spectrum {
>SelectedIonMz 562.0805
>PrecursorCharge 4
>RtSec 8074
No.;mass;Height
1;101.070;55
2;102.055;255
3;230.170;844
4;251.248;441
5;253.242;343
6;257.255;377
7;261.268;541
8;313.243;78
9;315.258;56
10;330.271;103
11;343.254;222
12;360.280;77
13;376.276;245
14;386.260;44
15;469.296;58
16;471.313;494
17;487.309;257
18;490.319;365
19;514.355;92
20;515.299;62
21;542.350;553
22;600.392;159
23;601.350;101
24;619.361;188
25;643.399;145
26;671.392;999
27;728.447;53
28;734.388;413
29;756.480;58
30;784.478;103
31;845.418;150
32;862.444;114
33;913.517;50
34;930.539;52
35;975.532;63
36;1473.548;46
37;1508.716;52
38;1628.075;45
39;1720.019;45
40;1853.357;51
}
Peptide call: [TMT6plex]-LQAEIEK[TMT6plex]LQDENK[TMT6plex], high, 99%
PTMs: a TMT 6/10/11-plex tag on the N-terminus, a TMT 6/10/11-plex tag on K7 and a TMT 6/10/11-plex tag on K13
Monoisotopic mass: 2244.2934 Da
Explained intensity: 72%
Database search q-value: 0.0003
Order not fixed by the main ion series: none
Identified fragments: [(101.070, "immonium Q"), (102.055, "immonium E"), (230.170, "whole tag"), (315.258, "a1"), (343.254, "b1"), (376.276, "y1"), (469.296, "EK[TMT6plex]-H2O internal"), (471.313, "b2"), (487.309, "EK[TMT6plex] internal"), (490.319, "y2"), (514.355, "a3"), (542.350, "b3"), (600.392, "IEK[TMT6plex] internal"), (601.350, "y3-H2O"), (619.361, "y3"), (643.399, "a4"), (671.392, "b4"), (728.447, "EK[TMT6plex]LQ internal"), (734.388, "y4"), (756.480, "a5"), (784.478, "b5"), (845.418, "y5-NH3"), (862.444, "y5"), (913.517, "b6"), (975.532, "y6")]

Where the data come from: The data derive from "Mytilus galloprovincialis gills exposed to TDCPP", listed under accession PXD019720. Origin (species): Mytilus galloprovincialis. Experimental condition: run type: fraction series; material: gills; mixed conditions: control, solvent control (acetone) and TDCPP 10 µg/L at 7 and 28 days; extract: high pH reversed-phase peptide fraction; fraction: fraction 4. The digesting enzyme was trypsin. Instrument | LTQ Orbitrap Elite.